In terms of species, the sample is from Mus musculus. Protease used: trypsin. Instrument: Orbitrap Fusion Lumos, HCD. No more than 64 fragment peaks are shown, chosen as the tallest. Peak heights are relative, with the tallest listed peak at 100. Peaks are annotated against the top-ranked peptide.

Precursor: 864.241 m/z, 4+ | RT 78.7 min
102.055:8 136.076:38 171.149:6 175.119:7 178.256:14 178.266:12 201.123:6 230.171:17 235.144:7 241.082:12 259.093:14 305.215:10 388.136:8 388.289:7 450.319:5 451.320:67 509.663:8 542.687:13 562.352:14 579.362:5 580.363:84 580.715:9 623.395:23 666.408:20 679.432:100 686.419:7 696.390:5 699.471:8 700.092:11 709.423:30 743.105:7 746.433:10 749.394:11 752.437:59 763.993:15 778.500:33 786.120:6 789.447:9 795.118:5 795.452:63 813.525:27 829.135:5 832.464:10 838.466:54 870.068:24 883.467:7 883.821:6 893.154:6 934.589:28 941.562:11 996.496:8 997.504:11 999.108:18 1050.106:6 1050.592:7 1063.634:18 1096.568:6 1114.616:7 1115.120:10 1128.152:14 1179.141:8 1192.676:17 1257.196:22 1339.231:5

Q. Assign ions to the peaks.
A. y1 = 451.320, y2 = 580.363, y3 = 679.432, y4 = 778.500, y5 = 941.562, b4++ = 699.471, b5++ = 763.993, b5+++ = 509.663, b6++ = 813.525, b6+++ = 542.687, b7++ = 870.068, b8++ = 934.589, b8+++ = 623.395, b9++ = 999.108, b9+++ = 666.408, b10++ = 1063.634, b10+++ = 709.423, b11++ = 1128.152, b11+++ = 752.437, b12++ = 1192.676, b12+++ = 795.452, b13++ = 1257.196, b13+++ = 838.466, y2-H2O = 562.352, int(EE-H2O) = 241.082, int(EE) = 259.093, int(EEE) = 388.136, E immonium = 102.055, Y immonium = 136.076, cleaved tag = 305.215

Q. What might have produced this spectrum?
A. (+304.21)-K(+304.21)K(+304.21)VEEVLEEEEEEYVVEK(+304.21) (0.99)

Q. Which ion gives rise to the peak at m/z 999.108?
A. m/z 999.108 is identified as b9++, representing the first 9 residues (KKVEEVLEE), charge 2+.

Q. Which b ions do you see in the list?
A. b4, b5, b6, b7, b8, b9, b10, b11, b12 and b13.